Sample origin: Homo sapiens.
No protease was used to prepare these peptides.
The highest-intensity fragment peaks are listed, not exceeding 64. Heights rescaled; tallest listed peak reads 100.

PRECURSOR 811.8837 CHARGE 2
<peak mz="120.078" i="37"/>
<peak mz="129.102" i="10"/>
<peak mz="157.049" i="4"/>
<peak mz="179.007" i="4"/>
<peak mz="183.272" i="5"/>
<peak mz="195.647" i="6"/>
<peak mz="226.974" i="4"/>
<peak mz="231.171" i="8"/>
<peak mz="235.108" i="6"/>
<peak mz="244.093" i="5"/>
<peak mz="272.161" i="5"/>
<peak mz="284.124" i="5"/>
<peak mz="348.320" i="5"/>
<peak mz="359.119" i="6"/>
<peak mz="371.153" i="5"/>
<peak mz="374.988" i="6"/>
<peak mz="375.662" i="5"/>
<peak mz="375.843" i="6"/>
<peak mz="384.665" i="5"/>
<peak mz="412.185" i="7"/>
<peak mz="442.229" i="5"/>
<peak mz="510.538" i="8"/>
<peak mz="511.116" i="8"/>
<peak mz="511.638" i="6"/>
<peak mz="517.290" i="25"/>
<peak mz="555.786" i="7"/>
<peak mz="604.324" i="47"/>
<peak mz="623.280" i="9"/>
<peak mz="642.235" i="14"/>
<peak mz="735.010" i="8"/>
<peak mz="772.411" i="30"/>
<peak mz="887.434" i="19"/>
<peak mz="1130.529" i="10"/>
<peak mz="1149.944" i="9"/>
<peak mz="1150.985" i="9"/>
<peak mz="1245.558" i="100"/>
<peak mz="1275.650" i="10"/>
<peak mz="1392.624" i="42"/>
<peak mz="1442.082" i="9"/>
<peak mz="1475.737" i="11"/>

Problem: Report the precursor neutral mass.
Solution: 1621.753 Da, calculated as (m/z − 1.00728) × 2.

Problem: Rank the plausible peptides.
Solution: RAAAFSPADQDDFVI (high, 99%)

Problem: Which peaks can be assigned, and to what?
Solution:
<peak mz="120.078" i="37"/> none
<peak mz="129.102" i="10"/> none
<peak mz="157.049" i="4"/> none
<peak mz="179.007" i="4"/> none
<peak mz="183.272" i="5"/> none
<peak mz="195.647" i="6"/> none
<peak mz="226.974" i="4"/> none
<peak mz="231.171" i="8"/> y(2)
<peak mz="235.108" i="6"/> FS internal
<peak mz="244.093" i="5"/> DQ internal
<peak mz="272.161" i="5"/> none
<peak mz="284.124" i="5"/> PAD internal
<peak mz="348.320" i="5"/> none
<peak mz="359.119" i="6"/> DQD internal
<peak mz="371.153" i="5"/> none
<peak mz="374.988" i="6"/> none
<peak mz="375.662" i="5"/> none
<peak mz="375.843" i="6"/> none
<peak mz="384.665" i="5"/> none
<peak mz="412.185" i="7"/> PADQ internal
<peak mz="442.229" i="5"/> none
<peak mz="510.538" i="8"/> none
<peak mz="511.116" i="8"/> none
<peak mz="511.638" i="6"/> none
<peak mz="517.290" i="25"/> b(5)
<peak mz="555.786" i="7"/> none
<peak mz="604.324" i="47"/> b(6)
<peak mz="623.280" i="9"/> b(12)++
<peak mz="642.235" i="14"/> PADQDD internal
<peak mz="735.010" i="8"/> none
<peak mz="772.411" i="30"/> b(8)
<peak mz="887.434" i="19"/> b(9)
<peak mz="1130.529" i="10"/> b(11)
<peak mz="1149.944" i="9"/> none
<peak mz="1150.985" i="9"/> none
<peak mz="1245.558" i="100"/> b(12)
<peak mz="1275.650" i="10"/> none
<peak mz="1392.624" i="42"/> b(13)
<peak mz="1442.082" i="9"/> none
<peak mz="1475.737" i="11"/> none